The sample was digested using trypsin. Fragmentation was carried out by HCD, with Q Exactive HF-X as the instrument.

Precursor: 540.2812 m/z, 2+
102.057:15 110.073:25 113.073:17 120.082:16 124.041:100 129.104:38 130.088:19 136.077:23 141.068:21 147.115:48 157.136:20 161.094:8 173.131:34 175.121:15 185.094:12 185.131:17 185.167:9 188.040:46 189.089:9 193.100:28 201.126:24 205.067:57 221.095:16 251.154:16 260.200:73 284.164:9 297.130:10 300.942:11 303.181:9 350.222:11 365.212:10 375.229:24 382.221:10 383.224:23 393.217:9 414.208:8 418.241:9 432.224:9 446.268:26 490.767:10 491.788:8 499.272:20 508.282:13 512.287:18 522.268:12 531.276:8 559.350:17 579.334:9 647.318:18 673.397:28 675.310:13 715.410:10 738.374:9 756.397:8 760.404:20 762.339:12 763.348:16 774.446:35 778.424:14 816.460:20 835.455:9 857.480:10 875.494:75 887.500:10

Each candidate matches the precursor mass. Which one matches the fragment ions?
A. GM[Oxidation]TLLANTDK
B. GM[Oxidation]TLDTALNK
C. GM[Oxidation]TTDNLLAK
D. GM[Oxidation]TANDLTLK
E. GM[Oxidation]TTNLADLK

Answer: E

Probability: 0.99
Marked peaks: y1 = 147.12; y2 = 260.20; y3 = 375.23; y4 = 446.27; y5 = 559.35; y6 = 673.40; y7 = 774.45; y8 = 875.49; b2 = 205.07; y1-18 = 129.10; y1-17 = 130.09; y8-18 = 857.48; b2-64 = 141.07; p-64^2 = 508.28; p-18^2 = 531.28